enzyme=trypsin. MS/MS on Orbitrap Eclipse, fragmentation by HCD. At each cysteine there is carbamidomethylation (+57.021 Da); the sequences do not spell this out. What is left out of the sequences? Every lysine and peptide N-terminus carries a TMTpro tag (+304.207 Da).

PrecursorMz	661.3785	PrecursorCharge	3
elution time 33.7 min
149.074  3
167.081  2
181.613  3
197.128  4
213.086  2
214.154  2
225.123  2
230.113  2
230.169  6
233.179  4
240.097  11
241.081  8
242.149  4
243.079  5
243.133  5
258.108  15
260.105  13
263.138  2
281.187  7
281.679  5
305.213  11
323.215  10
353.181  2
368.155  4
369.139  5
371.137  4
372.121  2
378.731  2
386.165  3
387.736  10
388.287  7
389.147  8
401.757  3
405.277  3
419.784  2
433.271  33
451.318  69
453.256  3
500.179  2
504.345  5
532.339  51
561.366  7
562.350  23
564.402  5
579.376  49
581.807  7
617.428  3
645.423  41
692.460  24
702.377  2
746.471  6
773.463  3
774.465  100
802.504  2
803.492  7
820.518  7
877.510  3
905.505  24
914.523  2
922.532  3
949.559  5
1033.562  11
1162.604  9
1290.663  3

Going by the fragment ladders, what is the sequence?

Neutral precursor mass: 1981.114 Da, from m/z 661.3785 at charge 3+.

In the y series, reading runs from the C-terminus and begins at water plus a proton (19.018):
y1 451.318: +432.300 = K(+304.21)
y2 579.376: +128.058 = Q
y3 692.460: +113.084 = L/I
y4 820.518: +128.058 = Q
y5 949.559: +129.041 = E
The gap from the last y ion to the whole peptide (MH+) is 1032.56, which corresponds to residues not identified by this step

b-ion ladder, read starting at the N-terminus, from a single proton (1.007):
b1 433.271: +432.264 = Q with the terminal +304.21
b2 532.339: +99.068 = V
b3 645.423: +113.084 = L/I
b4 774.465: +129.042 = E
b5 905.505: +131.040 = M
b6 1033.562: +128.057 = Q
b7 1162.604: +129.042 = E
b8 1290.663: +128.059 = Q
From the last b ion to the whole peptide (MH+ - H2O): 673.45 = residues not identified by this step

Assigned peptide QVLEMQEQLQK, theoretical mass 1981.116 Da. Telling L from I takes more than these masses.

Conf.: 99%
Peak identities: b4 774.465; y1 451.318; b2 532.339; y2 579.376; b3 645.423; b1 433.271; y3 692.460; b5 905.505; y2-NH3 562.350; int(QE) 258.108; int(MQ) 260.105; int(QE-H2O) 240.097; b6 1033.562; whole tag 305.213; b7 1162.604; int(EMQ) 389.147; y2-H2O 561.366; y4-NH3 803.492; y4 820.518; a4 746.471; y2-NH3²⁺ 281.679; int(LE) 243.133; a2 504.345; y5 949.559; int(QEQ-H2O) 368.155; int(EMQ-H2O) 371.137; int(QL) 242.149; a3 617.428; int(QEQ) 386.165; b8 1290.663; a1 405.277; a5 877.510; int(QL-CO) 214.154; y4-H2O 802.504; int(LE-H2O) 225.123; int(QE-CO) 230.113